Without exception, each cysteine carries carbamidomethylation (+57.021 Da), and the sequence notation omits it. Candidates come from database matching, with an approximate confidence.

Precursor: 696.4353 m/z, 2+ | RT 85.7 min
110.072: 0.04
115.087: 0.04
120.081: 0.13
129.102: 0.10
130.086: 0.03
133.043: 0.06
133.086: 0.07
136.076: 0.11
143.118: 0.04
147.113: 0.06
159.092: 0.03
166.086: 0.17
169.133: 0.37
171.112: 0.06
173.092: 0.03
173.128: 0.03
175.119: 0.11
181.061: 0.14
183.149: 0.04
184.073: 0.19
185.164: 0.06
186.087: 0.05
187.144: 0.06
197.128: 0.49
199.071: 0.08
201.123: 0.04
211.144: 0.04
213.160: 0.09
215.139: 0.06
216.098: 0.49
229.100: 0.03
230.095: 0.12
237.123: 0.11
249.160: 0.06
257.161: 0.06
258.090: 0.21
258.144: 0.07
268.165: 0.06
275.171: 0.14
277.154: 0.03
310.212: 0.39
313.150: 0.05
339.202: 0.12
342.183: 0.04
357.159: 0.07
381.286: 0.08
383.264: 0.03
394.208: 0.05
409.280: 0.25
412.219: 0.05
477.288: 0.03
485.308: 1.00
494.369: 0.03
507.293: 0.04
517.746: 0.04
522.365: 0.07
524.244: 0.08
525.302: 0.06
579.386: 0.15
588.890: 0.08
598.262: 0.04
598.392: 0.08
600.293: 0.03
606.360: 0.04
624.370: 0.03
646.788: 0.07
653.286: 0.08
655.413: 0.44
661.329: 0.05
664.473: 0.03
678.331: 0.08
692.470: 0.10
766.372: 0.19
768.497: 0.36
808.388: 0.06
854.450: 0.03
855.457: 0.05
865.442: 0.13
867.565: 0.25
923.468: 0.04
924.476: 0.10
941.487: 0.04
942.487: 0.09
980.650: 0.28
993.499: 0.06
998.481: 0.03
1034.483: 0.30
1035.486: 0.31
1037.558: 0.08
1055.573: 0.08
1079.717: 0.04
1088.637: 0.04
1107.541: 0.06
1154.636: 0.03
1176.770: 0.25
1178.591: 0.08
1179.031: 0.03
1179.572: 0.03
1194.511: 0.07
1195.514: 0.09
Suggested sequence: SQPVLVLGIPIQK - near certain
Formula: C65H114N16O17 | Error: +0.9 ppm | Intensity explained: 46% | Organism: Phaffia rhodozyma | Residues whose order the peaks leave open: S1-Q2, P10-I11
Annotation: 129.102 is y1-H2O, 130.086 is y1-NH3, 147.113 is y1, 199.071 is b2-NH3, 216.098 is b2, 257.161 is y2-H2O, 258.144 is y2-NH3, 268.165 is internal GIP, 275.171 is y2, 310.212 is internal PVL, 313.150 is b3, 339.202 is internal PIQ, 383.264 is internal LVLG, 394.208 is b4-H2O, 409.280 is internal PVLV, 412.219 is b4, 485.308 is y4, 507.293 is b5-H2O, 522.365 is internal PVLVL, 525.302 is b5, 579.386 is internal PVLVLG, 588.890 is y11^2, 598.392 is y5, 606.360 is b6-H2O, 624.370 is b6, 655.413 is y6, 768.497 is y7, 867.565 is y8, 980.650 is y9, 1079.717 is y10, 1176.770 is y11

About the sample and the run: Organism(s): Phaffia rhodozyma. Digestion protease: trypsin. Which instrument and fragmentation? Q Exactive HF-X and HCD.